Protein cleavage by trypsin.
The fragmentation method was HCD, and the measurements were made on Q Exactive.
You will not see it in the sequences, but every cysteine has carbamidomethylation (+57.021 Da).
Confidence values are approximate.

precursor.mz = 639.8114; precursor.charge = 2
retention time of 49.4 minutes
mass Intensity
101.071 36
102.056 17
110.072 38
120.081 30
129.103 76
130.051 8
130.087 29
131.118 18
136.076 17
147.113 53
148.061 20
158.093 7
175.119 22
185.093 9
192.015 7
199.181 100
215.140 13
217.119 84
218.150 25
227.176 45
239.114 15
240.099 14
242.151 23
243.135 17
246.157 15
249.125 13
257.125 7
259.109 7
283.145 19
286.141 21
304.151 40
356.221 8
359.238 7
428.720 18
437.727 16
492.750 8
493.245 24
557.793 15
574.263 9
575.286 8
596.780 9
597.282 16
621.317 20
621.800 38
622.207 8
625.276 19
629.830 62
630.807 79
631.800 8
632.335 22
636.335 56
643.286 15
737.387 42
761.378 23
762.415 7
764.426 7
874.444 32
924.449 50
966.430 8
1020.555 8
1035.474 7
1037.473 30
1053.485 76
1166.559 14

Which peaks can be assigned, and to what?
m/z 147.113: y1
m/z 218.150: y2
m/z 636.335: y6
m/z 737.387: y7
m/z 874.444: y8
m/z 437.727: y8 2+
m/z 575.286: y10 2+
m/z 643.286: b5
m/z 129.103: y1-H2O
m/z 130.087: y1-NH3
m/z 428.720: y8-H2O 2+
m/z 492.750: y9-H2O 2+
m/z 493.245: y9-NH3 2+
m/z 259.109: b2-H2O
m/z 625.276: b5-H2O
m/z 102.056: a1
m/z 249.125: a2
m/z 630.807: p-H2O 2+
m/z 286.141: internal TPS
m/z 101.071: imm(Q)
m/z 110.072: imm(H)
m/z 120.081: imm(F)

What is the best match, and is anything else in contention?
EFQHTPSSFAK
Estimated confidence: confident

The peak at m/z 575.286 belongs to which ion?
Ion: y10 2+. m/z: 575.286. Corresponds to the last 10 residues (FQHTPSSFAK), charge 2+.

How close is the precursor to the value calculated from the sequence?
The m/z should be 639.8093 in theory, so the error is +3.3 ppm.